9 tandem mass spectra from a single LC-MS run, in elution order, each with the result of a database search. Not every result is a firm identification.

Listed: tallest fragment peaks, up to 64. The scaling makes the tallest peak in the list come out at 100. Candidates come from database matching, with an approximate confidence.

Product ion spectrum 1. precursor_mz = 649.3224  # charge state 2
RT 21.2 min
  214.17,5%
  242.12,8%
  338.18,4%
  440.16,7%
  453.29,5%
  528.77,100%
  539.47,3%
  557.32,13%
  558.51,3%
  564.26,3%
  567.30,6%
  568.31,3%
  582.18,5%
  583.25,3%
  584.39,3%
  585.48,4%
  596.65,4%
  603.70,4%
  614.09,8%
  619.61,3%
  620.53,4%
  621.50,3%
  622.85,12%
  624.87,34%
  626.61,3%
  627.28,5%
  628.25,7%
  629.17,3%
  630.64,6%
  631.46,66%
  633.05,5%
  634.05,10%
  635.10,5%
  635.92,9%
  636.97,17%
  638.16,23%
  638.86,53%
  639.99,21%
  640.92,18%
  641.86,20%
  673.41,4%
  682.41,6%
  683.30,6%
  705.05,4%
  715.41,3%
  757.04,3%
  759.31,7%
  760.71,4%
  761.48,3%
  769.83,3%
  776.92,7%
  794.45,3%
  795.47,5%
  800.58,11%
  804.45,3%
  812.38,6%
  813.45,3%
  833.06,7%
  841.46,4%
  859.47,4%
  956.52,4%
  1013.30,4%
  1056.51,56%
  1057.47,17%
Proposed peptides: unassigned
Observed mass: 1296.630 Da

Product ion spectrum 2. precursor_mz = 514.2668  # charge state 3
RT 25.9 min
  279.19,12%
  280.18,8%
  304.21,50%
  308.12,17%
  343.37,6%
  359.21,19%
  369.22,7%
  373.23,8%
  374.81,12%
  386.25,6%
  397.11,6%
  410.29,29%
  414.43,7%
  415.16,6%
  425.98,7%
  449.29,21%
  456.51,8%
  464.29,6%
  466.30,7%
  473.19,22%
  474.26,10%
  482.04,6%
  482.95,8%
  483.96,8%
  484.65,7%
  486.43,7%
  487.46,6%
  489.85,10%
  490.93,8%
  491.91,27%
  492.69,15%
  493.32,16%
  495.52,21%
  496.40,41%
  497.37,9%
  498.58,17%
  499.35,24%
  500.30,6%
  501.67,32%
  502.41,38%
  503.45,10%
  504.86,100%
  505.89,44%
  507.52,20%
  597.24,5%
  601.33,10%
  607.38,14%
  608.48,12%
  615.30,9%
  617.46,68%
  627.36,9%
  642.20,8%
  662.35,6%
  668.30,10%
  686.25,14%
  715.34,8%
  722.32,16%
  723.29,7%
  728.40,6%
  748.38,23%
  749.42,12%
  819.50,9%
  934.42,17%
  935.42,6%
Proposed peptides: none found
Observed mass: 1539.779 Da

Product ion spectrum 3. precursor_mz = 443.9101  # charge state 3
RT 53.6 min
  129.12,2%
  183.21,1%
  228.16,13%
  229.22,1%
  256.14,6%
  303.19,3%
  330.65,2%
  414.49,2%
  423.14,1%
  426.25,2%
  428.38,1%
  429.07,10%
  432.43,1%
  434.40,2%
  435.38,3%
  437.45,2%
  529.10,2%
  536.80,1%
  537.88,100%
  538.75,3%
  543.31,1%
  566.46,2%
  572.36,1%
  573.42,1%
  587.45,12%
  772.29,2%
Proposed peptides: {"(cam)-VVWVEELDKR": "20%", "(cam)-VVWVEEIDKR": "20%"}
Observed mass: 1328.708 Da
Peak annotations (best match): y8^2 (537.88); a2 (228.16); y9^2 (587.45); b2 (256.14); y2 (303.19); y6-NH3 (772.29)

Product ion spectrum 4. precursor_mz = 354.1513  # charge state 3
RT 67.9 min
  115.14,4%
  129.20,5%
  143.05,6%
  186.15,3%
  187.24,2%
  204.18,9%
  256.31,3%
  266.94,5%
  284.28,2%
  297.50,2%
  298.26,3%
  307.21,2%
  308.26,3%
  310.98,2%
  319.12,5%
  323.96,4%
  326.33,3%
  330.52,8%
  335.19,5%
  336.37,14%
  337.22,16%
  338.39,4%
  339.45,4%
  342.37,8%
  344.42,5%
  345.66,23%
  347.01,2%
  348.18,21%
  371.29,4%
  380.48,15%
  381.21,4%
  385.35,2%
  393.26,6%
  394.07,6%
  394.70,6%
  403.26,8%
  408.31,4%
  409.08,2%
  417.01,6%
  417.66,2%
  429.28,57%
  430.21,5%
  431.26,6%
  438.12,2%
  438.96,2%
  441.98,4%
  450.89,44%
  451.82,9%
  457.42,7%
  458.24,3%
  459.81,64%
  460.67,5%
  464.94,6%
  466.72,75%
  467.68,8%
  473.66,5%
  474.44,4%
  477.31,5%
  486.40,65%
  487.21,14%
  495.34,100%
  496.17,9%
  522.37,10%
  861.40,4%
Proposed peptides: unknown
Observed mass: 1059.432 Da

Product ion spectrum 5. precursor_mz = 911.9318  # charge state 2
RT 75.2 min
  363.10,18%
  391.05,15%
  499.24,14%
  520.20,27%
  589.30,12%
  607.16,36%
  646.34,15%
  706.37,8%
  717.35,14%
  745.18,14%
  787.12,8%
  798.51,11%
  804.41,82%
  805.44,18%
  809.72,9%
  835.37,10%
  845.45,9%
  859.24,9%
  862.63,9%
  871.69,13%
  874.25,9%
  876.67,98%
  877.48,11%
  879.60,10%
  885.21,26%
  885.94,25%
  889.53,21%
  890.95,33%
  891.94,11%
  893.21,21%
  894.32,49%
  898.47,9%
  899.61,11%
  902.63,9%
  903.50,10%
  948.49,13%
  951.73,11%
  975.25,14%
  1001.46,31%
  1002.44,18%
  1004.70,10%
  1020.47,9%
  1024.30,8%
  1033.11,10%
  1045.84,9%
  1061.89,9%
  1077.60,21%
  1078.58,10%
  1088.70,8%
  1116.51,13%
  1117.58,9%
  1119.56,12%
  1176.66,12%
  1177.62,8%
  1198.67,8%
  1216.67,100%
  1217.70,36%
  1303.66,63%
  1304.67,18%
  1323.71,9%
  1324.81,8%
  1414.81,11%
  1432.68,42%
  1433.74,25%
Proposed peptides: {"(cam)-FWESPDTVSQLDSVR": "80%"}
Observed mass: 1821.849 Da
Peak annotations: y11 (1216.67); y7 (804.41); y12 (1303.66); y13 (1432.68); b4 (607.16); y11+i (1217.70); b8-H2O (1001.46); b3 (520.20); y13+i (1433.74); b8-H2O+i (1002.44); y12+i (1304.67); y7+i (805.44); a2 (363.10); b2 (391.05); y6 (717.35); y5 (589.30); y10 (1119.56); y8 (903.50)

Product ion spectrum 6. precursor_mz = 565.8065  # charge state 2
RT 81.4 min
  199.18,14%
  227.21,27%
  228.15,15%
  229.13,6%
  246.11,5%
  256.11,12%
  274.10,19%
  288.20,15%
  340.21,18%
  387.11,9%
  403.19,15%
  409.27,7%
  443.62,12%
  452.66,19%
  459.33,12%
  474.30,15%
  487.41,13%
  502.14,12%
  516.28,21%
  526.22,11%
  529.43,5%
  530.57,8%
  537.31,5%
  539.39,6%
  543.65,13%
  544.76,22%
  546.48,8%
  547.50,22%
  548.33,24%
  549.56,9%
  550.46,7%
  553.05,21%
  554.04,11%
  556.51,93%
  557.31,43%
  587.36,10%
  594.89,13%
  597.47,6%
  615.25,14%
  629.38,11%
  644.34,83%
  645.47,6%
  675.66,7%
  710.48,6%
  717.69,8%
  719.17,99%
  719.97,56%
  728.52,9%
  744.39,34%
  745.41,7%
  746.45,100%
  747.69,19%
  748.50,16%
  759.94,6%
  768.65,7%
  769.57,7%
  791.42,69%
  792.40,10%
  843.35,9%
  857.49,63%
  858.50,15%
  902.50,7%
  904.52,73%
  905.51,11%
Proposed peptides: {"(cam)-SELDLLDIR": "75%"}
Observed mass: 1129.598 Da
Peak annotations: parent-H2O^2 (556.51); y7 (857.49); y6 (744.39); y4 (516.28); b2 (274.10); y7+i (858.50); y3 (403.19); y2 (288.20); b5 (615.25); b4 (502.14); b2-H2O (256.11); y5 (629.38); b3 (387.11); b7 (843.35); y6+i (745.41); b6-H2O (710.48); a2 (246.11)

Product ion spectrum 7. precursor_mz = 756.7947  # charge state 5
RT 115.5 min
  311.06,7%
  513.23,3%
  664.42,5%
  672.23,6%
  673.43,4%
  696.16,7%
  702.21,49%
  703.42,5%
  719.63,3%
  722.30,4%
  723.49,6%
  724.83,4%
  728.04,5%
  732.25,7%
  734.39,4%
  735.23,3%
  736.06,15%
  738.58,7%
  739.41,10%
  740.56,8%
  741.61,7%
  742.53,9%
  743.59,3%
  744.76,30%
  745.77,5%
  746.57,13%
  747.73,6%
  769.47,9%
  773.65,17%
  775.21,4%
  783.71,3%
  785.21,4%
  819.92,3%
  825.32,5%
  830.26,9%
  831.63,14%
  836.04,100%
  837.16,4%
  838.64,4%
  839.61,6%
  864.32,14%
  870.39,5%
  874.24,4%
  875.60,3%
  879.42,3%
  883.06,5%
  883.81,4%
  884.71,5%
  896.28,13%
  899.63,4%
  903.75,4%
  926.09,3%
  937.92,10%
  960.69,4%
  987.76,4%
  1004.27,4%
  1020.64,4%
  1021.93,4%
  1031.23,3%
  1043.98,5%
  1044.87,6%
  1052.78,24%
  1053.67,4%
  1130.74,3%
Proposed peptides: {"QAQIPLAAVIKPFADIPSNETPLYLVNHGESGPVR plus a calcium ion in place of two protons (+37.947 Da), site not determined": "40%"}
Observed mass: 3778.937 Da
Peak annotations: y19^3 (702.21); y19^2 (1052.78); b15-H2O^2 (773.65); y14^2 (769.47); b7 (722.30); y17^2 (960.69)

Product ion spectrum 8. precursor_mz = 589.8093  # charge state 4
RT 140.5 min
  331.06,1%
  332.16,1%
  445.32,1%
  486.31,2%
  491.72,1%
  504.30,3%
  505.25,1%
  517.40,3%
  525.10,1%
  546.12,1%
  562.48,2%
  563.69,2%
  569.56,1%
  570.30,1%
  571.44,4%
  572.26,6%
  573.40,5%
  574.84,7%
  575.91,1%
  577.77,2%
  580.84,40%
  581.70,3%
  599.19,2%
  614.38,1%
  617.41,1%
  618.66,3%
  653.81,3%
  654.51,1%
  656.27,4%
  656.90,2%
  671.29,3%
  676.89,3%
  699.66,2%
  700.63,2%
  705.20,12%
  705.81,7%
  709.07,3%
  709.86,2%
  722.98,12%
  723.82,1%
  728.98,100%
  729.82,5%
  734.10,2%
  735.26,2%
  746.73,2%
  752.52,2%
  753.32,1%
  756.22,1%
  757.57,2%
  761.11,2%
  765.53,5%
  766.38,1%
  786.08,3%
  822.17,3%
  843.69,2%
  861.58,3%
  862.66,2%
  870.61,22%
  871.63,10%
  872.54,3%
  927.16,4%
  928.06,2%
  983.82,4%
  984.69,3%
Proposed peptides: {"TAAFLLPILSQIYTDGPGEALK with a potassium ion in place of a proton (+37.956 Da) (unlocalised)": "40%"}
Observed mass: 2355.208 Da
Peak annotations: y16^2 (870.61); y14^2 (765.53); y17^2 (927.16); b5 (504.30); y5 (517.40); y7 (671.29); y13^2 (709.07); b5-H2O (486.31); b5+i (505.25)

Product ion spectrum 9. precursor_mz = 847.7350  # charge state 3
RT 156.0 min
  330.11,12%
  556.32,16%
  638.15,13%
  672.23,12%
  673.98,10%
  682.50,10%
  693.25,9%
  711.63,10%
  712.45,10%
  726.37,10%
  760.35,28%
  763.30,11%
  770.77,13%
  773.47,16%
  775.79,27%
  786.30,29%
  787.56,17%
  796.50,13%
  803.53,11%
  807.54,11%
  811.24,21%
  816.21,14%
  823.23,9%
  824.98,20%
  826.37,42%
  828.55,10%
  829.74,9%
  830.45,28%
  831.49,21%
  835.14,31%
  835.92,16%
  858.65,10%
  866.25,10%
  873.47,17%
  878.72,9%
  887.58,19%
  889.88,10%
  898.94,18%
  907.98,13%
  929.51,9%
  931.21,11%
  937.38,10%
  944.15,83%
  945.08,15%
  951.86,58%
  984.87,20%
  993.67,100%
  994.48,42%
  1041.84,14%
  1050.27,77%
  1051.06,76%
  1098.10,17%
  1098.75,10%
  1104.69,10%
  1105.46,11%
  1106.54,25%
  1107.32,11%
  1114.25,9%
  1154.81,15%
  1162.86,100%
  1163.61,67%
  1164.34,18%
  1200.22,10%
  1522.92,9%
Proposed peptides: not identified
Observed mass: 2540.183 Da

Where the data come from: Species sampled: Rattus norvegicus. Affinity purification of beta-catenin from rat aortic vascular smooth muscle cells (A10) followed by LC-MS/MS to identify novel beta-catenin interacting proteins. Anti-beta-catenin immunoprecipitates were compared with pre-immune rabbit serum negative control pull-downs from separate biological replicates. Recorded for this sample: strain: A10 (ATCC CRL-1476); material: aortic vascular smooth muscle cells; medium: high glucose DMEM with 10% fetal bovine serum; treatment: rabbit serum control pull-down; extract: immunoprecipitate eluate. The digest was prepared with trypsin. Instrument and fragmentation method: LTQ Orbitrap Elite, CID. Fragment m/z values are accurate only to about 0.5.